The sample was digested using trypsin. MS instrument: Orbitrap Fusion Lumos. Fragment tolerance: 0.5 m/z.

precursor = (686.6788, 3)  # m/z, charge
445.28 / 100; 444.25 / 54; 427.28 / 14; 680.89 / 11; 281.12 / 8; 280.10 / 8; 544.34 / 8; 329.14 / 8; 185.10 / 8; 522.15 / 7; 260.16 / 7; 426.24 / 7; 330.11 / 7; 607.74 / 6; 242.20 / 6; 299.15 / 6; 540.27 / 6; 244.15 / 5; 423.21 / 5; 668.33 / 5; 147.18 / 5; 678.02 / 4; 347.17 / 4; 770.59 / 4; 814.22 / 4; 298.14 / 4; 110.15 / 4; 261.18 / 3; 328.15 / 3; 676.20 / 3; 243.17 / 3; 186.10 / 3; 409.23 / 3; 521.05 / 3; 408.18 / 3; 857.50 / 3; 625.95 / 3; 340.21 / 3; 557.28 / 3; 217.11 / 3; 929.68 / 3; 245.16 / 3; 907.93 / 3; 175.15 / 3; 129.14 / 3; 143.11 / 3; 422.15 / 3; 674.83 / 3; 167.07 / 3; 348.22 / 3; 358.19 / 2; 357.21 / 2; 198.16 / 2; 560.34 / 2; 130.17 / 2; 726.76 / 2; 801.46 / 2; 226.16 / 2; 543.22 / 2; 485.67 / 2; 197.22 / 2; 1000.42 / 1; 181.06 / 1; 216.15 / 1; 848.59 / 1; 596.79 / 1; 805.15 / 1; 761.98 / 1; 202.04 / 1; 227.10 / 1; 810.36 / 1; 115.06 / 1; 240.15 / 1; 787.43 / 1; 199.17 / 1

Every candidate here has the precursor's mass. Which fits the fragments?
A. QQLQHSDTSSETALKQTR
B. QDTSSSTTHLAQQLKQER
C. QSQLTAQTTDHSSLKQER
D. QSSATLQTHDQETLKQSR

Candidate B.

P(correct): 99%
Peak identities:
immonium H 110.15
y1 175.15
b2 244.15
y4²⁺ 281.12
y11-H2O³⁺ 445.28
y4 560.34
y10²⁺ 625.95
p-H2O³⁺ 680.89
y13²⁺ 770.59
y6 801.46
y15²⁺ 857.50
y16²⁺ 907.93